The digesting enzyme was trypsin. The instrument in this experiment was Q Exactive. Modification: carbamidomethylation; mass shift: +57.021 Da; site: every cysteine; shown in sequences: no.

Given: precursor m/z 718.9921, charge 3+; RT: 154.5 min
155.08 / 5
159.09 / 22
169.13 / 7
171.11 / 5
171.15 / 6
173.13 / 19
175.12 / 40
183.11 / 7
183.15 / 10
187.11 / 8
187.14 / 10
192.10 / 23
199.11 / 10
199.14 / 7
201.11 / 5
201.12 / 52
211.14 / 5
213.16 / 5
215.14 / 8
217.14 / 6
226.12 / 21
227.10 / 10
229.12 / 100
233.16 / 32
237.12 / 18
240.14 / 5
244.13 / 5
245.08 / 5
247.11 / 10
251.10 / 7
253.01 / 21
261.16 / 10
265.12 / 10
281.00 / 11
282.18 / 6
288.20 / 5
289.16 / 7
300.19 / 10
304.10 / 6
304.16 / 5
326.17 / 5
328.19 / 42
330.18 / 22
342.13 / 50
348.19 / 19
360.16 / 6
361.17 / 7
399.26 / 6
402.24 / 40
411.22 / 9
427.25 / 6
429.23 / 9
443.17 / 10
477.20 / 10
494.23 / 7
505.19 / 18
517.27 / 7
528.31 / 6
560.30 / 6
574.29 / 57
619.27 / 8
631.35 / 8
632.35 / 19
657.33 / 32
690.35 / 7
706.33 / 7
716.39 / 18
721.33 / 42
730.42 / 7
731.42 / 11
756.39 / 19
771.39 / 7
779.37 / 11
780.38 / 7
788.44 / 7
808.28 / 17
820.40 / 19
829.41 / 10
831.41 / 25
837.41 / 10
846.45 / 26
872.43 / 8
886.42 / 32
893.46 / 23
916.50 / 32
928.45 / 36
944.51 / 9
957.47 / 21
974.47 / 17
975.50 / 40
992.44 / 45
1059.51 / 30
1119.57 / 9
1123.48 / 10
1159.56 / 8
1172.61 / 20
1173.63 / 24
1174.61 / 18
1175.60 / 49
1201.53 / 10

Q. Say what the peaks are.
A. 175.12 y1 | 289.16 y2 | 402.24 y3 | 517.27 y4 | 574.29 y5 | 721.33 y6 | 361.17 y6^2+ | 820.40 y7 | 992.44 y9 | 1123.48 y10 | 229.12 b2 | 328.19 b3 | 427.25 b4 | 528.31 b5 | 657.33 y6-CH4SO | 756.39 y7-CH4SO | 928.45 y9-CH4SO | 201.12 a2 | 300.19 a3 | 399.26 a4 | 304.10 int(MGD) | 342.13 int(PED) | 429.23 int(EVVT) | 443.17 int(TPED) | 505.19 int(PEDY)

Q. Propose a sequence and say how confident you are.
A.
* VEVVTPEDYMGDVM[+15.9949]GDLNR - 99%
Looks chimeric with: IMDVLGNPIDEAGPIGEEER (3+), giving 304.16 y2 | 360.16 b3 | 619.27 y5 | 829.41 y7 | 886.42 y8 | 957.47 y9 | 1201.53 y11